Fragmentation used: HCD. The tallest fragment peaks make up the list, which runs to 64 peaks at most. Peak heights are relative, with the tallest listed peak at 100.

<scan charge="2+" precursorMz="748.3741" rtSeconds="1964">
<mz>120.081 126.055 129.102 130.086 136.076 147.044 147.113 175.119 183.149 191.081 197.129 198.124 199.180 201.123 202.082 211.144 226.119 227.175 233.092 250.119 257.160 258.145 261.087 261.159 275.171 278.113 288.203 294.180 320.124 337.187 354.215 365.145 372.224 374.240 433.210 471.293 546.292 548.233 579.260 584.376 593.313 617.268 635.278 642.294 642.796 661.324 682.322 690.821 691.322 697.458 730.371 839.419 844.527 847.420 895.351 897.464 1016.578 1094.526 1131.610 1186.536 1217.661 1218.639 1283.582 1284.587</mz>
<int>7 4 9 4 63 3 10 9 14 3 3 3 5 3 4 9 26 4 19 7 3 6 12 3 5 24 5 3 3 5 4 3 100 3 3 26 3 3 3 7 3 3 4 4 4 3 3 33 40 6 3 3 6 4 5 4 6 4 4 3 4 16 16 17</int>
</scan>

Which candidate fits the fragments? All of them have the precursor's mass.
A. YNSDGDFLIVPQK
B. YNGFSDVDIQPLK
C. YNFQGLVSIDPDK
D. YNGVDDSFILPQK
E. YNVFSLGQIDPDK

A; YNSDGDFLIVPQK. Tally of matched b and y ions: 12 for A, 3 for B, 3 for C, 5 for D and 3 for E.

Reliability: 0.99
Marked peaks:
ion	m/z
y1	147.113
y2	275.171
y3	372.224
y4	471.293
y5	584.376
y6	697.458
y7	844.527
y9	1016.578
y10	1131.610
y11	1218.639
b2	278.113
b3	365.145
y1-H2O	129.102
y1-NH3	130.086
y2-H2O	257.160
y2-NH3	258.145
y3-H2O	354.215
b2-NH3	261.087
b8-NH3	895.351
a2	250.119
int VP	197.129
int PQ-CO	198.124
int LI-CO	199.180
int NS	202.082
int PQ	226.119
int LI	227.175
int FL	261.159
int GDF	320.124
int GDFL	433.210
imm(F)	120.081
imm(Y)	136.076